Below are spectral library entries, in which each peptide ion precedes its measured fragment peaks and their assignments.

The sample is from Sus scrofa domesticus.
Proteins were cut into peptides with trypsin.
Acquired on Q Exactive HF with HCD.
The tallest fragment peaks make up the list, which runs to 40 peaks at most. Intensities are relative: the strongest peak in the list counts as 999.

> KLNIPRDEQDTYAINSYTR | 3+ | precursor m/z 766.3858
101.072 244 imm. Q
129.102 935
136.075 279 imm. Y
214.368 297
219.160 145
228.136 226
283.137 235
301.442 320
402.471 223
419.746 184
526.265 214 y4
591.798 173
640.301 555 y5
692.390 340
753.379 455 y6
758.894 219
824.419 562 y7
872.458 205
907.996 205
914.914 558 y15++
971.456 194 y16++
987.487 264 y8
1016.289 164
1019.984 219 y17-NH3++
1028.490 999 y17++
1076.524 194 y18-NH3++
1085.024 685 y18++
1088.520 209 y9
Match confidence: 0.99

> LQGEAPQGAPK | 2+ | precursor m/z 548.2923
105.259 185
110.072 480
113.072 144
129.102 839 y1-H2O
130.086 180 y1-NH3
131.118 688
147.112 250 y1
155.081 160
187.072 178 GE internal
208.098 191
225.123 308 b2-NH3
226.119 205 PQ internal
226.154 190 y2-H2O
242.150 396 b2
244.166 410 y2
262.083 152
272.172 594
298.103 176
299.174 308 b3
301.128 340
301.465 246
354.177 366 APQG internal
388.223 179
403.180 303
403.233 170
482.742 216 y10-H2O++
597.335 666 y6
611.277 457
668.372 400 y7
854.438 999 y9
863.413 179
965.475 193 y10-NH3
Match confidence: 0.99

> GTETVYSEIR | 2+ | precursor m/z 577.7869
101.071 93
102.055 163 imm. E
110.072 189
113.072 70
120.081 89
129.102 170
130.086 68
131.081 107 a2
136.076 175 imm. Y
141.066 191 b2-H2O
147.112 139
159.077 164 b2
173.128 138 TV-CO internal
175.119 429 y1
185.165 606
187.108 68
201.124 86 TV internal
213.087 103
213.160 213
230.114 174
249.099 84
270.109 116 b3-H2O
288.203 319 y2
301.462 81
337.686 67
371.156 130 b4-H2O
427.204 149
470.255 160
504.276 212 y4
540.287 135
667.341 999 y5
674.361 81
702.850 87
766.411 331 y6
805.409 271
867.455 354 y7
918.477 156
978.492 106 y8-H2O
996.505 76 y8
1046.539 75
Match confidence: 0.99